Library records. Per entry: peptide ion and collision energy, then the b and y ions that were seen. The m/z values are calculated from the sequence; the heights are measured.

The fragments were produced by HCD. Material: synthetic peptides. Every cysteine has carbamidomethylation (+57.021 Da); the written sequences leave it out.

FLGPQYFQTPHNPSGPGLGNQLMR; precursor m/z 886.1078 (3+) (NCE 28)
175.119 160 y1
261.160 461 b2
306.159 53 y2
318.181 186 b3
493.266 241 y9++
521.777 134 y10++
543.293 95 b5
565.293 230 y11++
613.819 374 y12++
658.825 53 b11++
661.345 91 y5
670.841 112 y13++
706.356 195 b6
715.846 177 b12++
718.366 363 y6
739.370 336 y14++
787.896 853 y15++
836.399 152 b15++
838.420 725 y16++
853.424 68 b7
902.450 380 y17++
975.984 935 y18++
981.483 90 b8
985.525 330 y9
1042.546 301 y10
1057.516 904 y19++
1082.531 108 b9
1121.545 227 y20++
1129.578 122 y11
1170.071 253 y21++
1198.582 874 y22++
1226.631 999 y12
1340.674 188 y13
1430.685 76 b12
1574.786 144 y15

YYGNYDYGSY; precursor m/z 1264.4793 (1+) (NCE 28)
182.081 92 y1
269.113 160 y2
326.135 101 y3
327.134 685 b2
384.155 300 b3
489.198 321 y4
498.198 837 b4
604.225 93 y5
661.262 762 b5
767.288 187 y6
776.289 999 b6
881.331 45 y7
938.353 71 y8
939.352 335 b7
996.373 151 b8
1083.405 195 b9
1101.416 107 y9

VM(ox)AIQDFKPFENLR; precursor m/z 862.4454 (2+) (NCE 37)
175.119 189 y1
247.111 457 b2
288.203 47 y2
318.148 547 b3
402.246 147 y3
431.232 28 b4
452.256 29 y7++
531.289 43 y4
674.318 23 b6
678.357 47 y5
703.875 47 y11++
739.394 61 y12++
775.410 999 y6
903.505 232 y7
1050.573 448 y8
1165.600 280 y9
1293.659 404 y10
1406.743 91 y11
1477.780 144 y12

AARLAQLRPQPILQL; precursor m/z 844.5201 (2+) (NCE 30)
132.102 187 y1
260.160 513 y2
299.183 685 b3
373.245 233 y3
483.304 149 b5
553.333 330 b10++
583.381 645 y5
611.362 196 b6
658.401 192 b12++
714.944 428 b13++
724.446 299 b7
778.973 999 b14++
808.493 722 y7
880.548 402 b8
964.594 224 y8
1205.736 182 y10
1276.774 321 y11
1389.858 523 y12

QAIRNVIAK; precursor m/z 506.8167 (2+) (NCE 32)
147.113 827 y1
200.103 63 b2
218.150 999 y2
292.169 66 b5++
313.187 29 b3
331.234 134 y3
341.703 441 b6++
398.245 63 b7++
430.302 12 y4
433.764 49 b8++
442.787 41 y8++
469.288 49 b4
544.345 31 y5
583.331 184 b5
682.399 826 b6
700.446 66 y6
795.484 869 b7
813.531 127 y7
866.521 586 b8
884.568 180 y8

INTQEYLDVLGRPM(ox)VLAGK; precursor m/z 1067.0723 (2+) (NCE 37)
147.113 299 y1
204.134 516 y2
228.134 999 b2
275.171 467 y3
329.182 393 b3
388.255 309 y4
586.283 207 b5
944.535 252 y9
1057.619 245 y10
1156.687 232 y11
1271.714 203 y12
1547.861 125 y14

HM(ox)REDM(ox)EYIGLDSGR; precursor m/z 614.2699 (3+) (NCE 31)
175.119 29 y1
221.105 8 b3++
232.140 7 y2
274.145 9 y5++
285.102 11 b2
319.172 269 y3
343.140 112 b5++
359.198 27 y7++
416.657 44 b6++
434.199 133 y4
481.179 288 b7++
547.283 107 y5
562.710 322 b8++
604.305 999 y6
619.252 72 b9++
647.763 36 b10++
685.272 26 b5
717.389 350 y7
761.819 13 b12++
778.854 21 y13++
832.308 12 b6
852.372 63 y14++
880.452 102 y8
961.350 41 b7
1009.495 35 y9
1124.414 40 b8
1156.530 13 y10

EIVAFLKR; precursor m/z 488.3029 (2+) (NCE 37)
175.119 585 y1
243.134 333 b2
282.187 114 y4++
303.214 132 y2
317.705 156 y5++
342.202 47 b3
367.240 84 y6++
413.239 15 b4
416.298 254 y3
423.782 10 y7++
563.366 549 y4
634.404 999 y5
733.472 929 y6
846.556 24 y7

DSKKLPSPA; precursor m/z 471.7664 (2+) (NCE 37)
187.108 999 y2
203.066 19 b2
274.140 56 y3
286.674 4 b5++
331.161 25 b3
335.200 11 b6++
370.737 11 y7++
371.193 67 y4
378.716 17 b7++
414.253 58 y8++
427.243 17 b8++
459.256 72 b4
484.277 15 y5
572.340 186 b5
612.372 53 y6
669.393 24 b6
740.466 30 y7
756.425 76 b7

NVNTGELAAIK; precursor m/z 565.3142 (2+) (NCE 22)
147.113 54 y1
214.119 641 b2
260.197 26 y2
328.162 67 b3
331.234 38 y3
401.737 3 y8++
402.271 30 y4
429.209 78 b4
458.759 44 y9++
486.231 6 b5
508.293 55 y10++
515.355 35 y5
615.273 9 b6
644.398 29 y6
701.419 209 y7
728.357 8 b7
799.394 11 b8
802.467 181 y8
870.432 13 b9
916.510 999 y9
983.516 17 b10
1015.578 5 y10

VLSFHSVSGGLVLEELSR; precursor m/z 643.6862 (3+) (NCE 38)
175.119 199 y1
213.160 116 b2
262.151 124 y2
300.192 12 b3
375.235 234 y3
504.278 470 y4
584.319 119 b5
633.320 753 y5
671.351 169 b6
746.404 999 y6
770.420 83 b7
845.473 256 y7
857.452 49 b8
971.495 470 b10
1015.578 20 y9
1072.600 18 y10
1084.579 230 b11
1159.632 51 y11
1183.647 46 b12
1258.700 16 y12
1345.732 16 y13

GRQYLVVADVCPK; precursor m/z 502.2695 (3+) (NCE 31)
147.113 85 y1
214.130 17 b2
244.166 394 y2
253.130 14 b4++
309.672 106 b5++
342.188 49 b3
345.168 16 y6++
359.206 100 b6++
404.196 209 y3
408.740 19 b7++
503.265 331 y4
505.252 300 b4
618.336 763 b5
631.322 8 b11++
689.329 862 y6
717.404 999 b6
788.397 539 y7
816.473 138 b7
887.466 113 y8
1002.537 12 b9

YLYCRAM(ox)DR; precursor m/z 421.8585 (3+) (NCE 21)
175.119 31 y1
277.155 89 b2
332.663 3 y5++
412.679 58 y6++
440.218 2 b3
494.210 999 y7++
550.752 267 y8++